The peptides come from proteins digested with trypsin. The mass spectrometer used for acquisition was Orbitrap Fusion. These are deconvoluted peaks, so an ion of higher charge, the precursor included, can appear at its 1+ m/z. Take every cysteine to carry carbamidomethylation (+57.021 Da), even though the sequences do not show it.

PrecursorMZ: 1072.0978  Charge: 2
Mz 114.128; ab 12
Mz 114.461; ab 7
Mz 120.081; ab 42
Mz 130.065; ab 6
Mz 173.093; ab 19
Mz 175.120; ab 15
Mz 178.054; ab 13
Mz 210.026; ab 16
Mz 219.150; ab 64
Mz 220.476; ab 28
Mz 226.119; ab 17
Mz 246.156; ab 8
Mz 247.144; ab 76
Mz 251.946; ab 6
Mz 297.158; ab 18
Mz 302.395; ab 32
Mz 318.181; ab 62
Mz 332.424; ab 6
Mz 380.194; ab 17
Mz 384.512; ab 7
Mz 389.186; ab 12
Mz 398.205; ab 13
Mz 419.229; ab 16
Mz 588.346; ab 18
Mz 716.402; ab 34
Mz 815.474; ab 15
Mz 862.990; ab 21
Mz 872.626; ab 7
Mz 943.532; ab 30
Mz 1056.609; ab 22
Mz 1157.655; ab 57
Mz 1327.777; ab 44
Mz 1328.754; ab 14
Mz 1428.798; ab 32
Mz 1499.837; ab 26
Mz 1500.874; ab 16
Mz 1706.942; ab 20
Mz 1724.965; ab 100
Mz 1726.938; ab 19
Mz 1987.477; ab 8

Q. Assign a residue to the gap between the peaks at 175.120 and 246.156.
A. The spacing comes out at 71.036. That corresponds to alanine (A), residue mass 71.037.

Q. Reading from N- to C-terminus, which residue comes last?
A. Arginine, i.e. R.

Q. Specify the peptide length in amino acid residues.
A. 22 amino acid residues.

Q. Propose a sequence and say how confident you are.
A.
  FVATPGAATGLTLQVQGATLAR [99%]

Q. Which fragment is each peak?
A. 175.120 (y1); 246.156 (y2); 588.346 (y6); 716.402 (y7); 815.474 (y8); 943.532 (y9); 1056.609 (y10); 1157.655 (y11); 1327.777 (y13); 1428.798 (y14); 1499.837 (y15); 1724.965 (y18); 862.990 (y18++); 247.144 (b2); 318.181 (b3); 419.229 (b4); 1706.942 (y18-H2O); 219.150 (a2); 173.093 (int(AT)); 226.119 (int(PGA)); 297.158 (int(PGAA)); 398.205 (int(PGAAT)); 120.081 (immonium F)

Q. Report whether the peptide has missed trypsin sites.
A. The peptide contains none.